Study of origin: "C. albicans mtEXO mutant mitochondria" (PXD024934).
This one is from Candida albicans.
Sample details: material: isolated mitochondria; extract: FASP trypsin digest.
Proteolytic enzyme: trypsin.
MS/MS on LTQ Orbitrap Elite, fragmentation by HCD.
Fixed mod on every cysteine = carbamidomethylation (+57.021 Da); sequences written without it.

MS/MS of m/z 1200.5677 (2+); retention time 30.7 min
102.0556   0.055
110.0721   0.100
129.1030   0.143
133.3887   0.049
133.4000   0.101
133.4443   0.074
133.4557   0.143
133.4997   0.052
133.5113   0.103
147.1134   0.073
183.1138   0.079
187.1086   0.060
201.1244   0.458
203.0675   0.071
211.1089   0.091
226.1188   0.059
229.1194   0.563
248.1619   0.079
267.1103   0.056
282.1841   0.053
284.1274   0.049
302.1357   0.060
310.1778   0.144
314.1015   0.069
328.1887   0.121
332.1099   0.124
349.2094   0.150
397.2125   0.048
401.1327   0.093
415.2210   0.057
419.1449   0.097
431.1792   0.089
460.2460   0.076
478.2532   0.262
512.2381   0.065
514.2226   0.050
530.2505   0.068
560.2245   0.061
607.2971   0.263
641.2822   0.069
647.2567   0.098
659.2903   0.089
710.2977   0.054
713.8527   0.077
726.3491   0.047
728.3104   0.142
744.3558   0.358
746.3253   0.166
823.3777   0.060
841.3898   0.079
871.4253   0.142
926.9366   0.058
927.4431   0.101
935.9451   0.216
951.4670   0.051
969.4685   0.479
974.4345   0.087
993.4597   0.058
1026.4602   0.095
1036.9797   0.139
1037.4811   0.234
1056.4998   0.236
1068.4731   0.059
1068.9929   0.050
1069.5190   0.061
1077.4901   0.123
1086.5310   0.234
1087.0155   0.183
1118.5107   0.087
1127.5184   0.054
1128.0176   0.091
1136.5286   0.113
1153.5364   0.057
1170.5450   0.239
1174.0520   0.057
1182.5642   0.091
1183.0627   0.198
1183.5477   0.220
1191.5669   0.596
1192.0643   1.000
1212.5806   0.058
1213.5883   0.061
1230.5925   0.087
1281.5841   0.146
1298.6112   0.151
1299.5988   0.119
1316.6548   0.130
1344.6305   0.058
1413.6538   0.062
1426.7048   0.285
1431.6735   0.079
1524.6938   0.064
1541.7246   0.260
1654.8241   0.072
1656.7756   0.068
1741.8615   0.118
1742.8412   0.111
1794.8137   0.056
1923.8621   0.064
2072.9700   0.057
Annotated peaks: 147.1134 [y1 +K]; 248.1619 [y2 +T]; 349.2094 [y3 +T]; 478.2532 [y4 +E]; 607.2971 [y5 +E]; 744.3558 [y6 +H]; 969.4685 [y8 +PQ]; 1056.4998 [y9 +S]; 1170.5450 [y10 +N]; 1298.6112 [y11 +Q]; 1426.7048 [y12 +K]; 713.8527 [y12++]; 1541.7246 [y13 +D]; 1654.8241 [y14 +I]; 871.4253 [y15++ +S]; 935.9451 [y16++ +E]; 993.4597 [y17++ +D]; 1036.9797 [y18++ +S]; 229.1194 [b2 +EV]; 328.1887 [b3 +V]; 415.2210 [b4 +S]; 530.2505 [b5 +D]; 659.2903 [b6 +E]; 746.3253 [b7 +S]; 974.4345 [b9 +ID]; 1230.5925 [b11 +KQ]; 1344.6305 [b12 +N]; 1431.6735 [b13 +S]; 1656.7756 [b15 +PQ]; 1026.4602 [b18++ +HEE]; 1127.5184 [b20++ +TT]; 129.1030 [y1-H2O]; 460.2460 [y4-H2O]; 726.3491 [y6-H2O]; 951.4670 [y8-H2O]; 1281.5841 [y11-NH3]; 1524.6938 [y13-NH3]; 926.9366 [y16-H2O++]; 927.4431 [y16-NH3++]; 211.1089 [b2-H2O]; 310.1778 [b3-H2O]; 397.2125 [b4-H2O]; 512.2381 [b5-H2O]; 641.2822 [b6-H2O]; 728.3104 [b7-H2O]; 841.3898 [b8-H2O]; 1212.5806 [b11-H2O]; 1413.6538 [b13-H2O]; 1068.4731 [b19-NH3++]; 1118.5107 [b20-H2O++]; 102.0556 [a1]; 201.1244 [a2]; 1191.5669 [prec-H2O++]; 1192.0643 [prec-NH3++]; 187.1086 [int(VS)]; 203.0675 [int(SD)]; 226.1188 [int(PQ)]; 267.1103 [int(HE)]; 284.1274 [int(VSD-H2O)]; 302.1357 [int(VSD)]; 314.1015 [int(SDE-H2O)]; 332.1099 [int(SDE)]; 419.1449 [int(SDES)]; 431.1792 [int(VSDE)]; 110.0721 [Imm-H]; 1037.4811 [y18++ 13C]; 1128.0176 [b20++ 13C]; 1213.5883 [b11-H2O 13C]
Rank 1: EVVSDESIDKQNSPQHEETTK
Probability: 99%
Not ruled out: none close
Molecular formula: C98H158N28O42
Calculated monoisotopic mass: 2399.1088 Da
Explained intensity: 76%
Backbone bonds with an ion: 18 of 20
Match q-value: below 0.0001
Protein: Copper transport protein CTR1 (CTR1, Q59NP1)
Measured neutral mass: 2399.121 Da